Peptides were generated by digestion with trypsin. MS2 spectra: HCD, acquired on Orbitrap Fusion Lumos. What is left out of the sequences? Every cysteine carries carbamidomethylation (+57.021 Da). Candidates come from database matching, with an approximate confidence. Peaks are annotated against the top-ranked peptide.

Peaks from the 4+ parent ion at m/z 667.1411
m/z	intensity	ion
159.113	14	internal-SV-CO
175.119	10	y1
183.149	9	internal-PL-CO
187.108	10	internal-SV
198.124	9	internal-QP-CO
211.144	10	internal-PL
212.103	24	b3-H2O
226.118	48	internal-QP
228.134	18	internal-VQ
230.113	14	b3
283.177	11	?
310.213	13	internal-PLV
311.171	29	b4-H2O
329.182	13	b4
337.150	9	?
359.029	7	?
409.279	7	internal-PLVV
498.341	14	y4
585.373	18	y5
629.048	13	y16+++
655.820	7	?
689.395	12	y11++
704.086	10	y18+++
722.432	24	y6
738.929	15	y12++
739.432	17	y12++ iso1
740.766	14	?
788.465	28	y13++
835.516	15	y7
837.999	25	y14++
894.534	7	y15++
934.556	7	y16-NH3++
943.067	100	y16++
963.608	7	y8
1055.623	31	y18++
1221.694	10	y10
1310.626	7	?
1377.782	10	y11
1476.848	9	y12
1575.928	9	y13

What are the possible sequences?
AASVVQPQPLVVVK[Formyl]EEKIHSPIIR 0.90

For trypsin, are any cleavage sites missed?
1 missed: after K17.

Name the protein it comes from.
Bromodomain-containing protein 4 (BRD4, O60885), residues 1098 to 1121.